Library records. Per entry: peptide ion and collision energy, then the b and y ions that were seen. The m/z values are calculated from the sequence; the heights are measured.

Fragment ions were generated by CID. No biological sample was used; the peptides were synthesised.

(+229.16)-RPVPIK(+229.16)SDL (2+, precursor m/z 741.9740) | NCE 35
386.271|1200 (b1)
575.397|700 (b6^2)
582.393|300 (b3)
618.913|300 (b7^2)
676.427|10000 (b8^2)
691.419|300 (y4)
792.529|100 (b5)
901.556|800 (y6)
1097.677|2600 (y8)

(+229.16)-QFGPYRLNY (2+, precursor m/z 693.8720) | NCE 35
296.124|500 (y2)
358.229|100 (b1)
409.208|300 (y3)
489.772|3201 (b6^2)
515.261|200 (y8^2)
546.314|5098 (b7^2)
562.319|200 (b3)
565.309|100 (y4)
603.335|10000 (b8^2)
825.425|400 (y6)
882.447|100 (y7)
978.536|1400 (b6)
1029.515|100 (y8)
1091.620|1700 (b7)
1205.663|300 (b8)

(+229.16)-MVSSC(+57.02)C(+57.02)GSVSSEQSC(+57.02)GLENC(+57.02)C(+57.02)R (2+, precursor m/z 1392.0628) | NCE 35
460.279|1740 (b2)
547.311|1305 (b3)
609.223|1740 (y4)
634.343|1740 (b4)
738.266|1305 (y5)
794.374|870 (b5)
851.350|1305 (y6)
908.371|2610 (y7)
954.404|1740 (b6)
995.380|1305 (y17^2)
1011.426|1305 (b7)
1068.402|3044 (y8)
1075.395|870 (y18^2)
1098.458|3479 (b8)
1155.434|3914 (y9)
1162.427|1305 (y20^2)
1197.526|4348 (b9)
1211.961|1305 (y21^2)
1283.493|5654 (y10)
1284.558|10000 (b10)
1371.590|1305 (b11)
1412.535|1305 (y11)
1499.567|3479 (y12)
1500.633|3044 (b12)
1586.599|6089 (y13)
1628.692|1740 (b13)
1685.668|1305 (y14)
1715.724|1305 (b14)
1772.700|1305 (y15)
1829.721|1740 (y16)
1875.754|870 (b15)
1989.752|870 (y17)

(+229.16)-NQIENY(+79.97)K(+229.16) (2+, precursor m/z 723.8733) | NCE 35
344.213|3000 (b1)
376.276|3601 (y1)
431.699|200 (y4^2)
472.272|6099 (b2)
488.241|200 (y5^2)
552.270|700 (y6^2)
585.356|8799 (b3)
619.305|1899 (y2)
714.398|10000 (b4)
733.348|4099 (y3)
828.441|2100 (b5)
862.391|800 (y4)
975.475|4299 (y5)
1071.471|1500 (b6)
1103.534|200 (y6)

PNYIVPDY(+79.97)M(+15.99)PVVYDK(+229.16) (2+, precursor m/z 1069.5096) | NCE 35
375.166|2100 (b3)
376.276|1801 (y1)
488.250|1700 (b4)
491.303|300 (y2)
587.319|3701 (b5)
654.366|1400 (y3)
684.372|200 (b6)
727.827|200 (y9^2)
753.434|900 (y4)
776.354|2200 (y10^2)
799.398|400 (b7)
825.888|3000 (y11^2)
852.503|100 (y5)
882.430|300 (y12^2)
949.556|1899 (y6)
963.962|300 (y13^2)
1020.983|3701 (y14^2)
1042.428|800 (b8)
1096.591|400 (y7)
1189.464|600 (b9)
1339.621|700 (y8)
1385.585|400 (b11)
1454.648|800 (y9)
1484.653|400 (b12)
1551.700|10000 (y10)
1647.716|200 (b13)
1650.769|2100 (y11)
1762.743|300 (b14)
1763.853|400 (y12)

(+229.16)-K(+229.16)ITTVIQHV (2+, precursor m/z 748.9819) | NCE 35
248.648|400 (y4^2)
255.145|1300 (y2)
383.204|300 (y3)
451.807|200 (b4^2)
496.288|600 (y4)
501.342|1000 (b5^2)
557.884|1801 (b6^2)
587.428|500 (b1)
595.356|200 (y5)
621.913|9902 (b7^2)
690.442|10000 (b8^2)
696.404|200 (y6)
700.512|1200 (b2)
797.452|200 (y7)
801.560|200 (b3)
902.608|400 (b4)
910.536|300 (y8)
1001.676|1801 (b5)
1114.760|2800 (b6)
1242.819|4399 (b7)

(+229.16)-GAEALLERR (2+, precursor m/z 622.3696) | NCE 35
175.119|600 (y1)
287.192|300 (b1)
331.220|2200 (y2)
358.229|500 (b2)
379.238|100 (y6^2)
460.263|400 (y3)
479.277|400 (y8^2)
487.271|3101 (b3)
535.314|3401 (b8^2)
558.308|1899 (b4)
573.347|1100 (y4)
671.393|1600 (b5)
686.431|400 (y5)
757.468|2100 (y6)
784.477|1700 (b6)
886.510|800 (y7)
913.519|6602 (b7)
957.548|200 (y8)
1069.620|10000 (b8)

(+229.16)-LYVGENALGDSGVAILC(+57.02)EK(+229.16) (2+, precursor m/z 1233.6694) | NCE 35
343.254|100 (b1)
376.276|700 (y1)
505.318|800 (y2)
506.318|2500 (b2)
603.342|100 (y9^2)
605.386|2400 (b3)
662.407|1000 (b4)
665.349|2600 (y3)
778.433|4399 (y4)
791.450|2400 (b5)
891.517|2000 (y5)
902.969|100 (y15^2)
905.493|3101 (b6)
931.480|200 (y16^2)
962.554|3899 (y6)
976.530|4199 (b7)
1061.623|1200 (y7)
1062.546|600 (y18^2)
1089.614|3701 (b8)
1118.644|2100 (y8)
1146.636|1100 (b9)
1205.676|10000 (y9)
1261.663|6602 (b10)
1320.703|1300 (y10)
1348.695|900 (b11)
1377.724|5098 (y11)
1405.716|800 (b12)
1490.809|2300 (y12)
1504.785|2000 (b13)
1561.846|1300 (y13)
1575.822|1600 (b14)
1675.889|1400 (y14)
1688.906|1700 (b15)
1801.990|800 (b16)
1804.931|300 (y15)
1861.953|1899 (y16)
1961.021|600 (y17)
1962.020|900 (b17)

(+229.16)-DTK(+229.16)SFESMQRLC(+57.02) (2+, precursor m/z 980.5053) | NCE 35
345.197|500 (b1)
583.827|200 (b6^2)
627.343|200 (b7^2)
692.863|100 (b8^2)
707.333|200 (y5)
756.892|600 (b9^2)
757.886|200 (y10^2)
794.365|2200 (y6)
803.503|500 (b3)
808.410|10000 (y11^2)
834.943|4700 (b10^2)
890.535|600 (b4)
891.485|3000 (b11^2)
923.407|500 (y7)
1037.603|300 (b5)
1070.476|300 (y8)
1157.508|700 (y9)
1166.646|1700 (b6)
1253.678|200 (b7)
1384.718|200 (b8)
1512.777|200 (b9)
1514.766|100 (y10)
1615.813|600 (y11)